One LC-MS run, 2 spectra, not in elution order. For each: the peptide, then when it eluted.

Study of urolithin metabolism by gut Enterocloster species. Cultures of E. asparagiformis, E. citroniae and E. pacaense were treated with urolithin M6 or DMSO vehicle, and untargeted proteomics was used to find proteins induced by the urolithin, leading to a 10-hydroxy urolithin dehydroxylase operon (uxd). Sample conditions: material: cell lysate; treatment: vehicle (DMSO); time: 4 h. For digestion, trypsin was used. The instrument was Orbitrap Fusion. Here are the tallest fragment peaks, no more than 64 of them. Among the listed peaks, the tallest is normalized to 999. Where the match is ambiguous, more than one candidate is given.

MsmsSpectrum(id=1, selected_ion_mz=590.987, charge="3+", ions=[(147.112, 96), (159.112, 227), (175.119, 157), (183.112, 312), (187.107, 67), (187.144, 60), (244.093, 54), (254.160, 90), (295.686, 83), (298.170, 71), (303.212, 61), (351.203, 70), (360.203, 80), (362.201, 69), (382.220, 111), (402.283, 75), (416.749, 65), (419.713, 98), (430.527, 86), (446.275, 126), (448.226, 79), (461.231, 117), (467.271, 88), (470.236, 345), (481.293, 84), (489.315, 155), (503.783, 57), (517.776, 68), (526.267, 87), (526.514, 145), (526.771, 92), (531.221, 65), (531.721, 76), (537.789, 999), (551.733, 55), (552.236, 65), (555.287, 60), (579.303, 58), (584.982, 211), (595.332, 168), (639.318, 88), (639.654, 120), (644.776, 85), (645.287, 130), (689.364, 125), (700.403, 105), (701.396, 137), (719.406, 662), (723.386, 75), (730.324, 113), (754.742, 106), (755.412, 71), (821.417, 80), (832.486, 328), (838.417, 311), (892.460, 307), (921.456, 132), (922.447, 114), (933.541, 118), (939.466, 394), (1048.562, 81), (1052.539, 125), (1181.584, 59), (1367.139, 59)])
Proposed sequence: RPQVNQDTLETSVKGV (90%)
Explained peaks: 719.406 (y7), 360.203 (y7 2+), 832.486 (y8), 416.749 (y8 2+), 933.541 (y9), 467.271 (y9 2+), 1048.562 (y10), 254.160 (b2), 382.220 (b3), 481.293 (b4), 595.332 (b5), 298.170 (b5 2+), 723.386 (b6), 362.201 (b6 2+), 838.417 (b7), 419.713 (b7 2+), 939.466 (b8), 470.236 (b8 2+), 1052.539 (b9), 526.771 (b9 2+), 1181.584 (b10), 701.396 (y7-H2O), 921.456 (b8-H2O), 922.447 (b8-NH3), 461.231 (b8-H2O 2+), 517.776 (b9-H2O 2+), 584.982 (parent-H2O 3+), 159.112 (int SV-CO), 187.107 (int SV), 244.093 (int QD)
RT (min): 51.0

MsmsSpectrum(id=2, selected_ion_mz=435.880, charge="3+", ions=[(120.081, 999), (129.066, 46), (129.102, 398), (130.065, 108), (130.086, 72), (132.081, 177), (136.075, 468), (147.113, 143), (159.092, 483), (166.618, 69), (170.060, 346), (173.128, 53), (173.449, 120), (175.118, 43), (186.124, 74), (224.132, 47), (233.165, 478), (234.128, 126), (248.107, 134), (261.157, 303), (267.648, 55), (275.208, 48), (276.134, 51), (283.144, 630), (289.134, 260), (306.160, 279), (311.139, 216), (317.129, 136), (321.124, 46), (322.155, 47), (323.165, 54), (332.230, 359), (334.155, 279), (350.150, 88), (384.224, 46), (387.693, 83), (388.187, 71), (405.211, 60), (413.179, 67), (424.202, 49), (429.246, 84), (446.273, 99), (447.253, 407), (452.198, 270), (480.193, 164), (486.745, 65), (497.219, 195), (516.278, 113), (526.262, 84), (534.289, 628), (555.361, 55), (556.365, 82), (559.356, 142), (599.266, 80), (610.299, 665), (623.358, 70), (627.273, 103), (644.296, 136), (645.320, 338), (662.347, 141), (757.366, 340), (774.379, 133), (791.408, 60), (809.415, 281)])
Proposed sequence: WFYFQSN(+0.98)GKK (99%)
Explained peaks: 147.113 (y1), 275.208 (y2), 332.230 (y3), 166.618 (y3 2+), 447.253 (y4), 224.132 (y4 2+), 534.289 (y5), 267.648 (y5 2+), 662.347 (y6), 809.415 (y7), 405.211 (y7 2+), 486.745 (y8 2+), 334.155 (b2), 497.219 (b3), 129.102 (y1-H2O), 130.086 (y1-NH3), 429.246 (y4-H2O), 516.278 (y5-H2O), 645.320 (y6-NH3), 323.165 (y6-NH3 2+), 791.408 (y7-H2O), 306.160 (a2), 186.124 (int GK), 276.134 (int FQ), 283.144 (int FY-CO), 311.139 (int FY), 120.081 (imm. F), 136.075 (imm. Y), 159.092 (imm. W)
RT (min): 90.8